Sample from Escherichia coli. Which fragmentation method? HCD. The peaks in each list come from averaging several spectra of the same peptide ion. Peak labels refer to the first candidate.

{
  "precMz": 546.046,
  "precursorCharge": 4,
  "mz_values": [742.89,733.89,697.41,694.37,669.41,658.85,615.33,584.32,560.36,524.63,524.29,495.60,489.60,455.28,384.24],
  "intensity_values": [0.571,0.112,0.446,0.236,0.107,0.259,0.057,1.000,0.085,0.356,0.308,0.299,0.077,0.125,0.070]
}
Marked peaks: 615.33: y11^2; 658.85: y12^2; 694.37: y13^2; 742.89: y14^2; 495.60: y14^3; 384.24: b3; 455.28: b4; 584.32: b5; 697.41: b6; 733.89: y14-18^2; 669.41: a6
Peptide candidates:
- RNLAELPASAAHSHQHSVKK: 0.90
Modifications: none
Theoretical neutral mass: 2180.1563 Da
Intensity explained: 80%
Backbone bonds with an ion: 7 of 19